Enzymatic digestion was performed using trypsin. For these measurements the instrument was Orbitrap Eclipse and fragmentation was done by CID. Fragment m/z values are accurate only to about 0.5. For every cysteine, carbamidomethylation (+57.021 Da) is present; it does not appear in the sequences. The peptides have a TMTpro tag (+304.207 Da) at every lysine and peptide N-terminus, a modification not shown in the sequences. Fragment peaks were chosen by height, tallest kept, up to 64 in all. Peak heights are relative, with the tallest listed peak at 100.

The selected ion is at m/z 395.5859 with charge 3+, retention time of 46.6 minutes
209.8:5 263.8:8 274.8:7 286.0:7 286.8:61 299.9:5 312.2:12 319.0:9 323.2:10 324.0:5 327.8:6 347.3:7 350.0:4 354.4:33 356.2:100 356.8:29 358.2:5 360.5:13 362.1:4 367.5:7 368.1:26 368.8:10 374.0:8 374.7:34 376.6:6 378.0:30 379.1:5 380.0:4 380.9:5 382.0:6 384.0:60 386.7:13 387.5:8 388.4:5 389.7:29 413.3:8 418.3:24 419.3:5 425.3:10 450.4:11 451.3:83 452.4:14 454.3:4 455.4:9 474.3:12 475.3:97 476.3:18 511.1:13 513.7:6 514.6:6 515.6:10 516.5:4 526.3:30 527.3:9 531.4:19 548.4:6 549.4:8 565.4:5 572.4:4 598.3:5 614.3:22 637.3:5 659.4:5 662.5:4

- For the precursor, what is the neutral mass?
  The calculation (m/z − 1.00728) × 3 returns 1183.736 Da.

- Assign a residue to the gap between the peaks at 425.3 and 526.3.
  The interval measures 101.0 and matches threonine (T), residue mass 101.0.

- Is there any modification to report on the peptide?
  No, there is none to report.

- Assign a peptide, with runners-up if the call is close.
  LLQTLHR, 95%

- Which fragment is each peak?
  263.8 y4++ | 312.2 y2 | 327.8 y5++ | 384.0 y6++ | 389.7 p-H2O+++ | 418.3 b1 | 419.3 b1 isotope | 425.3 y3 | 526.3 y4 | 527.3 y4 isotope | 531.4 b2 | 659.4 b3

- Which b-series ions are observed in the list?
  b1, b2 and b3.

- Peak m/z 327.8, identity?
  m/z 327.8 corresponds to y5++, i.e. the last 5 residues (QTLHR), charge 2+.

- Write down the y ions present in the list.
  y2, y3, y4, y5 and y6.

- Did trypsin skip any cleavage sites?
  No site was missed.